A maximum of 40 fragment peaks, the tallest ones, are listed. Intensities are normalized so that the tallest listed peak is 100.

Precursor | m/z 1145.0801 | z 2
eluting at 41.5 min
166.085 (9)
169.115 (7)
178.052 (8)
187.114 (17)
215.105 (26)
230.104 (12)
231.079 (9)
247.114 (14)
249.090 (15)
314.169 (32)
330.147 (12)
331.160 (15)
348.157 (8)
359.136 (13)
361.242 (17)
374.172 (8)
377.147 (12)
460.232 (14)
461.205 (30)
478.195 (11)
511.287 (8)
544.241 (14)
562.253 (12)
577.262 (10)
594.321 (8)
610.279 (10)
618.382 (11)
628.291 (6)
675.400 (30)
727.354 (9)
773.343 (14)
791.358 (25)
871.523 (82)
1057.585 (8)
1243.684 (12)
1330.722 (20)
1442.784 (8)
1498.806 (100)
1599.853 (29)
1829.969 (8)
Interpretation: DVVM(ox)TQTPASVSE(cam)PVGGTVTIK
How sure: 90%
Modified residues: oxidation on M4 and carbamidomethylation on E13
Elemental formula: C97H165N25O36S
Monoisotopic mass: 2288.1570 Da
Error: -4.9 ppm
Explained intensity: 78%
Bond coverage: 12 of 21
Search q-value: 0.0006
Marked peaks: 1498.806: y15+ | 871.523: y9+ | 314.169: b3+ | 675.400: y7+ | 461.205: b4+ | 1599.853: y16+ | 791.358: b7+ | 1330.722: y13+ | 361.242: y3+ | 331.160: internal TQT | 249.090: internal M(ox)T | 773.343: b7-H2O+ | 544.241: b5-H2O+ | 359.136: internal M(ox)TQ-H2O | 1243.684: y12+ | 377.147: internal M(ox)TQ | 330.147: internal VM(ox)T-H2O | 562.253: b5+ | 618.382: y6+ | 478.195: internal M(ox)TQT | 727.354: b7-CH4SO+ | 231.079: internal M(ox)T-H2O | 511.287: internal PVGGTV | 348.157: internal VM(ox)T | 1057.585: y10+ | 628.291: internal PASVSE(cam)

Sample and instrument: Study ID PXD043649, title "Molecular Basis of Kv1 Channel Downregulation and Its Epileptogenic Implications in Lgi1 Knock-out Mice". Sample species: Mus musculus. Experimental condition: extract: anti-Kv1.2 immunoprecipitate (CHAPS-solubilised). The digest was prepared with trypsin. MS instrument: Q Exactive.